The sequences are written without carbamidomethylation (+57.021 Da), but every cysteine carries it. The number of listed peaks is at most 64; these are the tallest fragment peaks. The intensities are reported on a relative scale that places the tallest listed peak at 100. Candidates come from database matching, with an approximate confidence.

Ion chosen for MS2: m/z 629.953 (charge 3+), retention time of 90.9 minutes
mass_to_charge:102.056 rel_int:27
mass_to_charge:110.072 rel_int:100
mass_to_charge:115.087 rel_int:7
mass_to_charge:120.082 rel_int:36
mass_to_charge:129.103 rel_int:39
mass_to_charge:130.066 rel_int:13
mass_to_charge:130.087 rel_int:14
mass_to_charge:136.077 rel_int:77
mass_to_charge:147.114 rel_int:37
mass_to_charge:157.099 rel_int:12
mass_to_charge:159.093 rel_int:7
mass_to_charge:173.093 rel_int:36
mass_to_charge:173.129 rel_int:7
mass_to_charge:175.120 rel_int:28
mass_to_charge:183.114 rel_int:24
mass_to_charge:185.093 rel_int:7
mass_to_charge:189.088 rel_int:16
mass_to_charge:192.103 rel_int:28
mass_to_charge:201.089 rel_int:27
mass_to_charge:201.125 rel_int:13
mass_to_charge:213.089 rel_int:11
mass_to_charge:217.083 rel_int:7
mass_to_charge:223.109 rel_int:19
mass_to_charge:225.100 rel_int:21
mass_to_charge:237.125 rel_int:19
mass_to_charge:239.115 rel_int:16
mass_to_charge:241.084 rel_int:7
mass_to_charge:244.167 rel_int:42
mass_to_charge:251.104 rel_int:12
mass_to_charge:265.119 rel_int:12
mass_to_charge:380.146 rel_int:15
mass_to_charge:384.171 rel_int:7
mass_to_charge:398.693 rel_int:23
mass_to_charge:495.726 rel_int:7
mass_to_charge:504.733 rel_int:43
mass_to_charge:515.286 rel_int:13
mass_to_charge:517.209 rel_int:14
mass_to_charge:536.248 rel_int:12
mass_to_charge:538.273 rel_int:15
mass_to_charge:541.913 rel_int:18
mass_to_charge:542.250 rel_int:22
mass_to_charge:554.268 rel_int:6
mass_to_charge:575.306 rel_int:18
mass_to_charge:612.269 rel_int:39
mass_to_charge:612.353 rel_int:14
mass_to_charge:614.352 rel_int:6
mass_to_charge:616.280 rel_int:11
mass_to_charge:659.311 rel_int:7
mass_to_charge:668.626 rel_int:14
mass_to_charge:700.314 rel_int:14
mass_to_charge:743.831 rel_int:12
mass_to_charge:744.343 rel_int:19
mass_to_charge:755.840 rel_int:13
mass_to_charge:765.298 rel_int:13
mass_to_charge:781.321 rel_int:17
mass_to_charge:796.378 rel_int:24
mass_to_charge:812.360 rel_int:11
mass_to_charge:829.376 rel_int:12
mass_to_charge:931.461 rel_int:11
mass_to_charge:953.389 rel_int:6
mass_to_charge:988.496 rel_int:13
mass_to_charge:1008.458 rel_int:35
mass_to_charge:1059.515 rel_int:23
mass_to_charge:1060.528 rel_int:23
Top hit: YTHSYEVPDHDNWPK (very high, 99%)
Elemental formula: C86H114N22O27 | Matched intensity: 59% | Cleavages seen: 9 of 14 | Protein match: Peroxisomal trans-2-enoyl-CoA reductase (PECR, Q9BY49) | Position in protein: 268-282 | Neutral mass: 1886.837 Da
Labelled peaks:
ion	m/z
E immonium	102.056
H immonium	110.072
y(1)-H2O	129.103
y(1)-NH3	130.087
Y immonium	136.077
y(1)	147.114
W immonium	159.093
int PD-CO	185.093
int PD	213.089
int SY-CO	223.109
int HS	225.100
a(2)	237.125
int TH	239.115
y(2)	244.167
int SY	251.104
b(2)	265.119
int SYE	380.146
b(3)-H2O	384.171
y(6)++	398.693
y(8)-H2O++	495.726
y(8)++	504.733
int HSYE	517.209
y(13)+++	541.913
y(13)+++ isotope	542.250
y(9)++	554.268
y(5)	659.311
y(11)++	700.314
y(12)++	743.831
int PDHDNW	765.298
b(6)	781.321
y(6)	796.378
y(13)++	812.360
y(8)	1008.458

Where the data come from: Sample source (organism): Homo sapiens. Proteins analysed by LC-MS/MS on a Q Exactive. Experimental condition: method: Q Exactive, LC-MS/MS. Fragmentation = HCD.